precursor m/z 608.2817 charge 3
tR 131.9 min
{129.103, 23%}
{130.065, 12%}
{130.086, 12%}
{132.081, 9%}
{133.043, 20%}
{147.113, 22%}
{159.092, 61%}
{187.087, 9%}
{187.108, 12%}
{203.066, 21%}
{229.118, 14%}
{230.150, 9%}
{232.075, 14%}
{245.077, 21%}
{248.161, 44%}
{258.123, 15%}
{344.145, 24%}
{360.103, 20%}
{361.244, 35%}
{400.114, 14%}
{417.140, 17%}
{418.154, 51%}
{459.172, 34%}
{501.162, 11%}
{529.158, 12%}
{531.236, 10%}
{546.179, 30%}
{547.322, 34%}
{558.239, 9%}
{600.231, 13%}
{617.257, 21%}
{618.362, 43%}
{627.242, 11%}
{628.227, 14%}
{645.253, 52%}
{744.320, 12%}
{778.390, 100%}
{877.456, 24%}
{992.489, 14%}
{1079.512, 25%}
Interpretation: WDDEVVSDVC[Carbamidomethyl]AWITK
Assignment confidence: 99%
Modifications: carbamidomethylation on C10 | Calculated monoisotopic mass: 1821.8244 Da | Bond coverage: 12 of 14 | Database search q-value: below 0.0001 | From protein: Calponin-homology (CH) domain-containing protein (NEMVEDRAFT_v1g244220, A7SC03) | Measured neutral mass: 1821.823 Da
Interpreted peaks:
{129.103, 23%} (y1-H2O+)
{130.065, 12%} (unknown)
{130.086, 12%} (y1-NH3+)
{132.081, 9%} (unknown)
{133.043, 20%} (imm(C(cam)))
{147.113, 22%} (y1+)
{159.092, 61%} (imm(W))
{187.087, 9%} (unknown)
{187.108, 12%} (int. VS)
{203.066, 21%} (int. SD)
{229.118, 14%} (int. EV)
{230.150, 9%} (y2-H2O+)
{232.075, 14%} (int. C[Carbamidomethyl]A)
{245.077, 21%} (int. DE)
{248.161, 44%} (y2+)
{258.123, 15%} (int. AW)
{344.145, 24%} (int. DEV)
{360.103, 20%} (int. DDE)
{361.244, 35%} (y3+)
{400.114, 14%} (unknown)
{417.140, 17%} (b3+)
{418.154, 51%} (int. C[Carbamidomethyl]AW)
{459.172, 34%} (int. DDEV)
{501.162, 11%} (unknown)
{529.158, 12%} (unknown)
{531.236, 10%} (int. C[Carbamidomethyl]AWI)
{546.179, 30%} (b4+)
{547.322, 34%} (y4+)
{558.239, 9%} (unknown)
{600.231, 13%} (unknown)
{617.257, 21%} (a5+)
{618.362, 43%} (y5+)
{627.242, 11%} (b5-H2O+)
{628.227, 14%} (unknown)
{645.253, 52%} (b5+)
{744.320, 12%} (b6+)
{778.390, 100%} (y6+)
{877.456, 24%} (y7+)
{992.489, 14%} (y8+)
{1079.512, 25%} (y9+)

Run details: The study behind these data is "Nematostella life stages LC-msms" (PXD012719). Source organism: Nematostella vectensis. Enzyme: trypsin. Fragmentation by HCD; spectra measured on Q Exactive.